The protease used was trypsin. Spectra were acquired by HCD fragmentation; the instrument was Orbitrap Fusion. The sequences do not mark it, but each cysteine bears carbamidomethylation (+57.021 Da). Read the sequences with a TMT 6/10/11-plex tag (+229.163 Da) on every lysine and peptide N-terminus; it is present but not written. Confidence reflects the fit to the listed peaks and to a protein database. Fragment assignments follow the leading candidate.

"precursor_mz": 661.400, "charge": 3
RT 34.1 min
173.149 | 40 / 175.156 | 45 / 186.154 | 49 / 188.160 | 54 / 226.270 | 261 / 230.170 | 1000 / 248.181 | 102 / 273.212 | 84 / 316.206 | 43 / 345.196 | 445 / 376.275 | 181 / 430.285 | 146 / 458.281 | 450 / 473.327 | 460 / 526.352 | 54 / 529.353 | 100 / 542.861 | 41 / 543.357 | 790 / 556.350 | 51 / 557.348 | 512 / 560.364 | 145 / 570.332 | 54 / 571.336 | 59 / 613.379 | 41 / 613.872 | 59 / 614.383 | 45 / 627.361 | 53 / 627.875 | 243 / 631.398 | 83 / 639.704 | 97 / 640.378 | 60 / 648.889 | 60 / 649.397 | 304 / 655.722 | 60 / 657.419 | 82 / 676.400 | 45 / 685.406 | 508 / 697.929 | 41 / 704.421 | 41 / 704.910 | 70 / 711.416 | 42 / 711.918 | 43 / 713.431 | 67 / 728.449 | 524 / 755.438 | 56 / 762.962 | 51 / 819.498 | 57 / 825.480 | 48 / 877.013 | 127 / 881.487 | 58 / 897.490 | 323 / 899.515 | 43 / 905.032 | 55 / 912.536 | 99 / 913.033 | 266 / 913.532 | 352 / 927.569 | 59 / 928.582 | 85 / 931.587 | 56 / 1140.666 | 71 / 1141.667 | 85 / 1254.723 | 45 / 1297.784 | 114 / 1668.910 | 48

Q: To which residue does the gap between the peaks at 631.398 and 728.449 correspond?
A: The distance between the peaks is 97.051, which fits the residue mass of proline (P), 97.053.

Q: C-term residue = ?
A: Residue: lysine (K).

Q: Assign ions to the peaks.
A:
376.275 → y1 +K
473.327 → y2 +P
560.364 → y3 +S
631.398 → y4 +A
316.206 → y4^2
728.449 → y5 +P
543.357 → y6^2 +K
1297.784 → y8 +PD
649.397 → y8^2
713.431 → y9^2 +Q
762.962 → y10^2 +V
819.498 → y11^2 +L
345.196 → b1 +D
458.281 → b2 +L
557.348 → b3 +V
685.406 → b4 +Q
897.490 → b6 +PD
627.875 → b7^2 +K
676.400 → b8^2 +P
711.918 → b9^2 +A
755.438 → b10^2 +S
613.379 → y4-18
711.416 → y5-17
704.421 → y9-18^2
704.910 → y9-17^2
430.285 → a2
529.353 → a3
655.722 → p-17^3
526.352 → int KPA
230.170 → tag ion

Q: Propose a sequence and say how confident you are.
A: {"DLVQPDKPASPK": "very high"}

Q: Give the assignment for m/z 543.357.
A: The signal at m/z 543.357 is annotated y6^2: the last 6 residues (KPASPK), charge 2+.